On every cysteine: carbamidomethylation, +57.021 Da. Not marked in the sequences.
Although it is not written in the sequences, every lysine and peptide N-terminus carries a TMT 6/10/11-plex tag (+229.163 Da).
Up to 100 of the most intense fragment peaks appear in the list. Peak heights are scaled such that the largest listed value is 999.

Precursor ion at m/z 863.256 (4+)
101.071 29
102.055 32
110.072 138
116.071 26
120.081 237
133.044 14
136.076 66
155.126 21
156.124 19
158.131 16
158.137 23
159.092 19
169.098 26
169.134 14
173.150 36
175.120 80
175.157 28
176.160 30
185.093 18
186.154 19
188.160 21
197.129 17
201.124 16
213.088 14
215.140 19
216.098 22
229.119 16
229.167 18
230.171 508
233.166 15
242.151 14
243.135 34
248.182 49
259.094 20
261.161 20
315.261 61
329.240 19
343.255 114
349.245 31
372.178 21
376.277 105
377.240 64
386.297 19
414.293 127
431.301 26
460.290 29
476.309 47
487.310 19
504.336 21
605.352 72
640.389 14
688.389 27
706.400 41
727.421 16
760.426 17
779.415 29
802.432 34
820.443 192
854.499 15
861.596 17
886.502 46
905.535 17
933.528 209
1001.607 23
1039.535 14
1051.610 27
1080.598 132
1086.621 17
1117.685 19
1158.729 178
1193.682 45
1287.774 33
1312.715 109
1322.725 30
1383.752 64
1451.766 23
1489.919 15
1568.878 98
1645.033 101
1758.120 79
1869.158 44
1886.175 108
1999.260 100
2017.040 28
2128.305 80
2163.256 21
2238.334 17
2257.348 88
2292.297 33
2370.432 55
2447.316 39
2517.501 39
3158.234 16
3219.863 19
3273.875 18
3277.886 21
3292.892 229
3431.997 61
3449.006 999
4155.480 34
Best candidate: FVETNLFLEEIQIKEPAEKQK
Confidence: 99%
Modifications: only the fixed ones | Theoretical neutral mass: 3448.9993 Da | Explained intensity: 47% | Cleavages seen: 18 of 20
Labelled peaks:
Q immonium: 101.07
E immonium: 102.06
F immonium: 120.08
cleaved tag: 230.17
a1: 349.25
internal LEE: 372.18
y1: 376.28
b1: 377.24
y3(2+): 431.30
b2: 476.31
y2-NH3: 487.31
y2: 504.34
b3: 605.35
b4-H2O: 688.39
b4: 706.40
b5-H2O: 802.43
b5: 820.44
y3: 861.60
a6: 905.54
b6: 933.53
b7: 1080.60
y6: 1158.73
b8: 1193.68
y7: 1287.77
b9: 1322.73
b10: 1451.77
y8: 1645.03
y9: 1758.12
y10-NH3: 1869.16
y10: 1886.18
y11: 1999.26
y12: 2128.31
b14: 2163.26
y13: 2257.35
b15: 2292.30
y14: 2370.43
y15: 2517.50

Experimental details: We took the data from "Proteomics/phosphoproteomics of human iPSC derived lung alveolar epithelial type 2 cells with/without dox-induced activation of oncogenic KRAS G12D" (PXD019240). Species: Homo sapiens. Recorded for this sample: strain: iPSC line with NKX2-1 GFP and SFTPC tdTomato reporters; material: iPSC-derived alveolar epithelial type 2 cells; genotype: doxycycline-inducible KRAS G12D in AAVS1; extract: whole proteome; tmt mix: doxycycline vs vehicle. Protein digestion was performed with trypsin. Instrument = Q Exactive HF-X. Multiply charged fragments may be listed at their singly charged m/z, since the data were charge-deconvoluted.